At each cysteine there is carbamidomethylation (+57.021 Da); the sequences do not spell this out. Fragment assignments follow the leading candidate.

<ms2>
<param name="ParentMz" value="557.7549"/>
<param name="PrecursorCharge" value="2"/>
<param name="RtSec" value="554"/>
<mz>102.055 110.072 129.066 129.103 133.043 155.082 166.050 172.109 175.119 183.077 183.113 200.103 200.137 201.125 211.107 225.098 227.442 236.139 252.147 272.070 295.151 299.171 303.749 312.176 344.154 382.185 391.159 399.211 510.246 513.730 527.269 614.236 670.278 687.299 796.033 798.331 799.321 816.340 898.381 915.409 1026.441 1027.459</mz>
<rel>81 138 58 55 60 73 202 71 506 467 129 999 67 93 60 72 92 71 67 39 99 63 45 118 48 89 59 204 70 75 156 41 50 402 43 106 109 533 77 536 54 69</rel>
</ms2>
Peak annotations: 175.119 = y1; 312.176 = y2; 399.211 = y3; 527.269 = y4; 687.299 = y5; 344.154 = y5++; 816.340 = y6; 915.409 = y7; 200.103 = b2; 299.171 = b3; 295.151 = y2-NH3; 382.185 = y3-NH3; 510.246 = y4-NH3; 670.278 = y5-NH3; 798.331 = y6-H2O; 799.321 = y6-NH3; 898.381 = y7-NH3; 1026.441 = y8-NH3; 513.730 = y8-NH3++; 183.077 = b2-NH3; 172.109 = a2; 225.098 = internal-SH; 102.055 = imm. E; 110.072 = imm. H; 133.043 = imm. C(cam)
Suggested sequence: AQVECQSHR 99%
Elemental formula: C43H71N17O16S | Precursor mass error: -3.0 ppm | Intensity explained: 80% | Bond coverage: 7 of 8 | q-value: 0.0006 | Residues the ladder does not order: A1-Q2

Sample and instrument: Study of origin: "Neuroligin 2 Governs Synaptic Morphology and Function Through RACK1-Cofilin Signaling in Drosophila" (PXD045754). Organism(s): Drosophila melanogaster. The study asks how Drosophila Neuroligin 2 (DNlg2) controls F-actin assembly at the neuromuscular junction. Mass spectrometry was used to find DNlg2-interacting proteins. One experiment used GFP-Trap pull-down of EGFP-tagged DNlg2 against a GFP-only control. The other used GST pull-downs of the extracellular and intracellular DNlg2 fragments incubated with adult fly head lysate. Recorded for this sample: extract: affinity pull-down. The proteins were cleaved with trypsin. Instrument = Q Exactive; fragmentation = HCD.